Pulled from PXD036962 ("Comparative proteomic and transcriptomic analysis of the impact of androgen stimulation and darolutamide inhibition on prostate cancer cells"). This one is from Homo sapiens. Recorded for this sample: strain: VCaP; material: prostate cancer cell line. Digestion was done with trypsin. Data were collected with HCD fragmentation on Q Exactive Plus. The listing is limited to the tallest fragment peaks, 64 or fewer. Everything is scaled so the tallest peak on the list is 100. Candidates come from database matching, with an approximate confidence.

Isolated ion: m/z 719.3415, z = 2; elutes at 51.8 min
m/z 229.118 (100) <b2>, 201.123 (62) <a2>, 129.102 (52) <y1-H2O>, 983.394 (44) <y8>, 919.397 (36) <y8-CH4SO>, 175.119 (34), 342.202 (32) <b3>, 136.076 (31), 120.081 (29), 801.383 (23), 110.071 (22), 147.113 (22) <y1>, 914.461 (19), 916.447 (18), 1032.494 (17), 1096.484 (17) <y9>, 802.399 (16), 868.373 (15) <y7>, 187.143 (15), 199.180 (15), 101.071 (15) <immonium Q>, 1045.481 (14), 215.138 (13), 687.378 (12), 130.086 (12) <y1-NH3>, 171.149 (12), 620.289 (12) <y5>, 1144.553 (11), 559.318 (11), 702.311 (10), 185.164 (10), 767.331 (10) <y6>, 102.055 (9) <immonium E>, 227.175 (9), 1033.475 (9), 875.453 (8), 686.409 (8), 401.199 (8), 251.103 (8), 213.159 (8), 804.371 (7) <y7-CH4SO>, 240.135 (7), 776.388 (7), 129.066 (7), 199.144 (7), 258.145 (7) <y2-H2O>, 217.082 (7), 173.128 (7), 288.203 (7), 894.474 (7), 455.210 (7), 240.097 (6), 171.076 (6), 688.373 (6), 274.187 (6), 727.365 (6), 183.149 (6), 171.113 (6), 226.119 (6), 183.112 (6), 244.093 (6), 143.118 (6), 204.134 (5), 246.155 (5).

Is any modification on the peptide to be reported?
Yes, report deamidation on N5 and oxidation on M7.

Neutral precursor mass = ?
1436.668 Da, the result of (m/z minus 1.00728) times 2.

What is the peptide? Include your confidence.
1. DLLLN[Deamidated]TM[Oxidation]SQEEK: 99%

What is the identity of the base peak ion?
m/z 229.118 is identified as b2, representing the first 2 residues (DL), charge 1+.